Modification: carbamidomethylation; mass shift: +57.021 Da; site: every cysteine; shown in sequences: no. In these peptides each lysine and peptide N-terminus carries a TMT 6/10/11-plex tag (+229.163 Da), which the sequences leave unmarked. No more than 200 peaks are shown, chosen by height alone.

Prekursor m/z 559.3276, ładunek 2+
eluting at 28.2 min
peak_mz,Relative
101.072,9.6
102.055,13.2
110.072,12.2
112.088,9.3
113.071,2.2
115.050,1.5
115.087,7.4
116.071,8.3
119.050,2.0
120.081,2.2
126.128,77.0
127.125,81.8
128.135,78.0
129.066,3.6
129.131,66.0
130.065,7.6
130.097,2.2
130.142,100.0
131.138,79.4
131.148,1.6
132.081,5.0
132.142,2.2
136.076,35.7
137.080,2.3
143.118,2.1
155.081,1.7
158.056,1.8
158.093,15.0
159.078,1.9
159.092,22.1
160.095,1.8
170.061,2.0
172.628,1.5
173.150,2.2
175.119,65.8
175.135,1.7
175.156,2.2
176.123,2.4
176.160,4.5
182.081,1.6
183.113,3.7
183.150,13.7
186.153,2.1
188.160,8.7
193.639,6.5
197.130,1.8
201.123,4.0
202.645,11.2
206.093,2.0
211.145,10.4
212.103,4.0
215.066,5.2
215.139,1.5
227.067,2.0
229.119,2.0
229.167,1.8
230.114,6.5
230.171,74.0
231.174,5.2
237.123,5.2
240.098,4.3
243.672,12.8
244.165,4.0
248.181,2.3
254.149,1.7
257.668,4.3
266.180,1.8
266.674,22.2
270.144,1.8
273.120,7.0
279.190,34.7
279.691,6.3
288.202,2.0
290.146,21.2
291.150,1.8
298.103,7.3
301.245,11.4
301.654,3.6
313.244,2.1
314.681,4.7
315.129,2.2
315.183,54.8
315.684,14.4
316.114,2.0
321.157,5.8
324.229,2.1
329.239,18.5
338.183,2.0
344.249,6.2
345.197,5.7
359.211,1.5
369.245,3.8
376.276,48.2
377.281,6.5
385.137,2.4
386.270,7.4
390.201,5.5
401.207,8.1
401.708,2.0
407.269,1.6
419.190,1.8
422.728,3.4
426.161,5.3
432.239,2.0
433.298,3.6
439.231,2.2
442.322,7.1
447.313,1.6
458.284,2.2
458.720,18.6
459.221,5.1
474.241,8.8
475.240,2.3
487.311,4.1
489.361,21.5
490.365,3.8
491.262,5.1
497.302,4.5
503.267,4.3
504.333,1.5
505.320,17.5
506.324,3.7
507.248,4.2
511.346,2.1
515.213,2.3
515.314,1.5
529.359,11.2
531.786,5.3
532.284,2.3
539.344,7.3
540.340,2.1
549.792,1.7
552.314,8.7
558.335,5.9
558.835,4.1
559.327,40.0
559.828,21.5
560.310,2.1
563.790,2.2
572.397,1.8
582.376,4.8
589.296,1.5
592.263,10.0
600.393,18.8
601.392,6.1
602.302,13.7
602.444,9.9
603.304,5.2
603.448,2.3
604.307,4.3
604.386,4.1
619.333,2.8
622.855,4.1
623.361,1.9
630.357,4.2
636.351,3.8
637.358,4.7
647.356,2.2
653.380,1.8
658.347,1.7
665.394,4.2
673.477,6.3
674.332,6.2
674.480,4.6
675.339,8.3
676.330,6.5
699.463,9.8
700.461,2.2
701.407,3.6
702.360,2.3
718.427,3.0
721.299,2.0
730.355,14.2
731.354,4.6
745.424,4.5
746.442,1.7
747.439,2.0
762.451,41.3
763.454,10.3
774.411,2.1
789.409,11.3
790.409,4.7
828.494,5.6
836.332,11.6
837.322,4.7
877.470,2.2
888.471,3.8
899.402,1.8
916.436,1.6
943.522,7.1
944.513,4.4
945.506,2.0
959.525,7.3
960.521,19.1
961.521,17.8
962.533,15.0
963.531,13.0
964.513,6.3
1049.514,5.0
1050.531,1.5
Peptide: VLSAVEDR
Estimated confidence: confident, 99%
Modified residues: only the fixed ones | Molecular formula: C45[13C]4H85N12[15N]O16 | Calculated mass: 1116.6342 Da | Intensity explained: 47% | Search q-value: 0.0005 | Source protein: E3 ubiquitin-protein ligase TRIM47 (TRIM47, Q96LD4) | Position in protein: 231-238 | Species: Homo sapiens | Measured neutral mass: 1116.641 Da
Assignments:
  102.055 imm. E
  112.088 imm. R-NH3
  126.128 reporter
  127.125 reporter
  128.135 reporter
  129.131 reporter
  130.142 reporter
  131.138 reporter
  131.148 reporter
  132.142 reporter isotope
  158.093 y1-NH3
  175.119 y1
  176.123 y1 isotope
  230.171 whole tag
  231.174 whole tag isotope
  273.120 y2-NH3
  290.146 y2
  291.150 y2 isotope
  301.245 a1
  329.239 b1
  419.190 y3
  442.322 b2
  511.346 b3-H2O
  529.359 b3
  559.327 precursor++
  559.828 precursor++ isotope
  572.397 a4
  582.376 b4-H2O
  589.296 y5
  600.393 b4
  601.392 b4 isotope
  676.330 y6
  699.463 b5
  700.461 b5 isotope
  789.409 y7
  790.409 y7 isotope
  828.494 b6
  943.522 b7

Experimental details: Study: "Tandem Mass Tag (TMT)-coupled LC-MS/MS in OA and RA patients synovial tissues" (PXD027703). Sample: Homo sapiens. The sample: run type: fraction series; material: synovial tissue; mixed groups: rheumatoid arthritis pools and osteoarthritis pools; extract: high pH reversed-phase peptide fraction. Proteins were subjected to digestion with trypsin. The peptide ions were fragmented by HCD; the mass spectrometer was Q Exactive.